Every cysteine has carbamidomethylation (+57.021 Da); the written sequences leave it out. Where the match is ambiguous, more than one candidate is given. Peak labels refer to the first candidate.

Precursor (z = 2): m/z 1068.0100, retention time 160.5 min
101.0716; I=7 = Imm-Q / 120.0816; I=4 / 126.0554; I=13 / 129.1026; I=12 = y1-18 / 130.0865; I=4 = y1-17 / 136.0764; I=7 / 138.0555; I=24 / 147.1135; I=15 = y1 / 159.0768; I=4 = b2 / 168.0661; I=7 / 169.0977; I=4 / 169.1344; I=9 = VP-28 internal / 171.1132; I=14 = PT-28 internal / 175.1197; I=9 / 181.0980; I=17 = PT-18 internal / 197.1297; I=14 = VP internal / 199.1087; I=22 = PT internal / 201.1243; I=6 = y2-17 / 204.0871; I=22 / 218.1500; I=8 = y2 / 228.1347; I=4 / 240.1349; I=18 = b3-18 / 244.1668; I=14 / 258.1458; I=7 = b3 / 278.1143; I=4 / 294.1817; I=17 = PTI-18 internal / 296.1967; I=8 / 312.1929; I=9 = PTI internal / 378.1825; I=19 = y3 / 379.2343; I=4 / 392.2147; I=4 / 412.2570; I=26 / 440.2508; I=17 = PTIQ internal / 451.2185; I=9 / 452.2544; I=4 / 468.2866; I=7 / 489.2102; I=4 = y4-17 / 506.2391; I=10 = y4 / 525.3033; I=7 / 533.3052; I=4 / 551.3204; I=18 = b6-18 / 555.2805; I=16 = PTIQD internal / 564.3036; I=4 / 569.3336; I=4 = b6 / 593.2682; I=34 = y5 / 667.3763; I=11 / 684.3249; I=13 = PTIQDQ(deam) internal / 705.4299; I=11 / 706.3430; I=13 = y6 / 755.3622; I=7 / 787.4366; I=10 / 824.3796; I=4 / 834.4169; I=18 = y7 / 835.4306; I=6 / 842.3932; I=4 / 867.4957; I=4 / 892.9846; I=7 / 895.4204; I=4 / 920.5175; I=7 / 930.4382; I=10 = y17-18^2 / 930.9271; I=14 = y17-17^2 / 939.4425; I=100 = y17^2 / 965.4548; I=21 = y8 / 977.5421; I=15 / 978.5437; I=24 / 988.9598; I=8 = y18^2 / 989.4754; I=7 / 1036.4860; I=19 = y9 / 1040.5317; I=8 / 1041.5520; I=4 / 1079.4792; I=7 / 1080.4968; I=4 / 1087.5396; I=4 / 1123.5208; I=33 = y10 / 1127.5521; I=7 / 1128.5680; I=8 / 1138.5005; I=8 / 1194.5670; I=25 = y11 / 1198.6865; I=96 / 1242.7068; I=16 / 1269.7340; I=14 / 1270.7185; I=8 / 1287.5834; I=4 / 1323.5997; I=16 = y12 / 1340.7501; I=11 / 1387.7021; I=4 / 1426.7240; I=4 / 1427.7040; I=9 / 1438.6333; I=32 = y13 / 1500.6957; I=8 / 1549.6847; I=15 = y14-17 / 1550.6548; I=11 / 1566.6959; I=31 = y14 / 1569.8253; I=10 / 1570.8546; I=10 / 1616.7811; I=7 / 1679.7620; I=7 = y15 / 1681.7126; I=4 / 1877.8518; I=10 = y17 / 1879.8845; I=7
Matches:
1) ASVPTIQDQ(deam)ASAMQLSQCAK 99%
Mods: deamidation on Q9
Formula: C87H147N25O33S2
Theoretical neutral mass: 2134.0035 Da
Share of listed intensity explained: 54%
From protein: Talin-1 (TLN1, Q9Y490)
Location: 1006-1025
Measured neutral mass: 2134.005 Da

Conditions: The sample originates from Homo sapiens. Conditions of this sample: material: cells; extract: HLA class I bound peptides (immunoprecipitation); fraction: SCX fraction 1. The spectra were recorded with HCD fragmentation.